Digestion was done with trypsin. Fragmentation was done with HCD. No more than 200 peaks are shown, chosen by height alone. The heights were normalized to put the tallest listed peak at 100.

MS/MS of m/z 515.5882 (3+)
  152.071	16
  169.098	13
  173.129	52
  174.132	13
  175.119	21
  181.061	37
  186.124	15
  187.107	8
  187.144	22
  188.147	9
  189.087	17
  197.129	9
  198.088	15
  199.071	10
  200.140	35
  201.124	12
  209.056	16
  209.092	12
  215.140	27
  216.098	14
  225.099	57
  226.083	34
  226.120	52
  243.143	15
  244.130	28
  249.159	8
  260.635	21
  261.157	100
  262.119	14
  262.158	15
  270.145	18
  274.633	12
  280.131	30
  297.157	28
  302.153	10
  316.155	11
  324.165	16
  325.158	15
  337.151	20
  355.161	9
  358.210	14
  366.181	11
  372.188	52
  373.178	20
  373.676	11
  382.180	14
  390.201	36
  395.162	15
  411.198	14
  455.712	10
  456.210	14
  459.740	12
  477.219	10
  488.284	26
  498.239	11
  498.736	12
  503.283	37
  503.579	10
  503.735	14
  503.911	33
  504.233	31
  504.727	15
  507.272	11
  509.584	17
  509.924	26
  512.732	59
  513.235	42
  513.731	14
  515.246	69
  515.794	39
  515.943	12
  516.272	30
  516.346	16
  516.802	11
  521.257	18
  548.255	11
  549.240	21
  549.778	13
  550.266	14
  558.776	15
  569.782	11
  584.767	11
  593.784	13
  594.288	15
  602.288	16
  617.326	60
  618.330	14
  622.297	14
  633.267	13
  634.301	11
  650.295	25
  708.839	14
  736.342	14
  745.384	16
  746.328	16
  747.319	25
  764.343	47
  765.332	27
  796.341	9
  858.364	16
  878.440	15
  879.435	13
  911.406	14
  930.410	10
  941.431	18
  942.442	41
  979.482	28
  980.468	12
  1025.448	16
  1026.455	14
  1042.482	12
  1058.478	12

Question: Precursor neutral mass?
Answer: Taking the proton mass 1.00728 off the m/z and then multiplying by 3 gives 1543.743 Da.

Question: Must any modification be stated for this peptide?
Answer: Nope.

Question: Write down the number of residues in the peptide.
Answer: A total of 13 residues.

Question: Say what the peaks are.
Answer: 261.157 is y2; 390.201 is y3; 503.283 is y4; 617.326 is y5; 878.440 is y7; 979.482 is y8; 558.776 is y9(2+); 602.288 is y10(2+); 708.839 is y12(2+); 1042.482 is b9; 244.130 is y2-17; 372.188 is y3-18; 373.178 is y3-17; 243.143 is y4-18(2+); 549.778 is y9-18(2+); 550.266 is y9-17(2+); 593.784 is y10-17(2+); 225.099 is b2-18; 226.083 is b2-17; 324.165 is b3-18; 411.198 is b4-18; 548.255 is b5-18; 549.240 is b5-17; 274.633 is b5-18(2+); 650.295 is b6-17; 325.158 is b6-18(2+); 764.343 is b7-17; 382.180 is b7-18(2+); 911.406 is b8-17; 455.712 is b8-18(2+); 456.210 is b8-17(2+); 1025.448 is b9-17; 512.732 is b9-18(2+); 634.301 is b11-17(2+); 509.584 is parent-18(3+); 169.098 is internal-VS-18; 187.107 is internal-VS; 198.088 is internal-TN-18; 216.098 is internal-TN; 262.119 is internal-NF; 262.158 is y2 M+1; 513.235 is b9-18(2+) M+1; 513.731 is b9-18(2+) M+2; 594.288 is y10-17(2+) M+1; 618.330 is y5 M+1; 1026.455 is b9-17 M+1

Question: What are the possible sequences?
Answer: QNVSHTNFNIENK [0.99]

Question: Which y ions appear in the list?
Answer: y2, y3, y4, y5, y7, y8, y9, y10 and y12.

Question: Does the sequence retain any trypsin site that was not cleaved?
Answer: The peptide contains none.

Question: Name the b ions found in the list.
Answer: b9.